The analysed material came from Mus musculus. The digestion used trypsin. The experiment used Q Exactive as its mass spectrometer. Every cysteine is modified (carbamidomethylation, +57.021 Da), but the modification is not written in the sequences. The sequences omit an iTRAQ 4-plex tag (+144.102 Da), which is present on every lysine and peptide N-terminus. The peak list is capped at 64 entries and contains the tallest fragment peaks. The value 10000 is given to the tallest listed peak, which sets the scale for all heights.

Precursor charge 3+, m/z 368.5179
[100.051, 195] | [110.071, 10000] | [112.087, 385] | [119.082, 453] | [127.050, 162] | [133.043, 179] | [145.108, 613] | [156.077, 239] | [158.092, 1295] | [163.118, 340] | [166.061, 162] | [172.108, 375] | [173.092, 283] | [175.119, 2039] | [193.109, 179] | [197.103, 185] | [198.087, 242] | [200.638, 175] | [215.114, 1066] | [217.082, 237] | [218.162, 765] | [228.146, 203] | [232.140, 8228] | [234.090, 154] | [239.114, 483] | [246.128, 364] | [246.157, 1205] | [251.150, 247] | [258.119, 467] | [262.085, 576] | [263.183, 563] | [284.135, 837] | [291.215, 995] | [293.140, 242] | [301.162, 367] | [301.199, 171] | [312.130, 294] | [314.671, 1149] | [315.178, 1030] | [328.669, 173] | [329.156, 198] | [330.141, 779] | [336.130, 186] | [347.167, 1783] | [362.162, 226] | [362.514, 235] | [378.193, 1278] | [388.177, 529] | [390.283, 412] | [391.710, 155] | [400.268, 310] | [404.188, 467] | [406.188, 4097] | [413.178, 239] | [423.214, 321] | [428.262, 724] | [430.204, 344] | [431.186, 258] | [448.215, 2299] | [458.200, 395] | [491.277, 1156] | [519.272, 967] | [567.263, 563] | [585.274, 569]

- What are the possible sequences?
  TCIHTN[Deamidated]GR (prob. 99%)

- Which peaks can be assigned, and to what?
  immonium H = 110.071, immonium R-NH3 = 112.087, immonium C(cam) = 133.043, whole tag = 145.108, y1-NH3 = 158.092, y1 = 175.119, y2-NH3 = 215.114, int. TN[Deamidated] = 217.082, a1 = 218.162, y2 = 232.140, int. HT = 239.114, b1 = 246.157, int. IH = 251.150, y5-H2O++ = 284.135, y5++ = 293.140, b4++ = 328.669, y3-H2O = 329.156, y3-NH3 = 330.141, y3 = 347.167, parent-H2O+++ = 362.514, a2 = 378.193, b2-H2O = 388.177, b2 = 406.188, y4-H2O = 430.204, y4-NH3 = 431.186, y4 = 448.215, a3 = 491.277, b3 = 519.272, y5-H2O = 567.263, y5 = 585.274

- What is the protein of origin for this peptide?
  Cathepsin B (Ctsb, P10605), residues 121 to 128.

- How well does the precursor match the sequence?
  The calculated m/z comes out at 368.5177, for an error of +0.7 ppm.

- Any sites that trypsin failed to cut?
  No site was missed.